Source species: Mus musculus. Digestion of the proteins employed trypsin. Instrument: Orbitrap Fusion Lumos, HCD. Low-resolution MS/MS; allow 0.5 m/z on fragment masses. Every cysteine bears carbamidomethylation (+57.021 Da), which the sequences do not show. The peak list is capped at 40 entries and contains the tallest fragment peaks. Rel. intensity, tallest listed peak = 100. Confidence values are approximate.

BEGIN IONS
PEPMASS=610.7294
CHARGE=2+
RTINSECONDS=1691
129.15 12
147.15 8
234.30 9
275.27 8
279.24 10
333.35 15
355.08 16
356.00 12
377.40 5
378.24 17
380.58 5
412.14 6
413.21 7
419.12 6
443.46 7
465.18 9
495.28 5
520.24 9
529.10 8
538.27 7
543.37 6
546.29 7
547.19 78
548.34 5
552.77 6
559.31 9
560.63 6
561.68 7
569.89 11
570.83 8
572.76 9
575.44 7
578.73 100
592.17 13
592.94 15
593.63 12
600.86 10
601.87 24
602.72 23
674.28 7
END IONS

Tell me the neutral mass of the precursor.
1219.444 Da, calculated as (m/z − 1.00728) × 2.

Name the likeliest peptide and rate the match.
(-17.03)-QCM(+15.99)QDM(+15.99)HQK (0.99)

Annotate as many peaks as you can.
547.19 -> b4, 601.87 -> parent-H2O++, 129.15 -> y1-H2O, 559.31 -> y4, 147.15 -> y1, 275.27 -> y2, 674.28 -> y5, 419.12 -> b3, 412.14 -> y3, 548.34 -> b4 iso1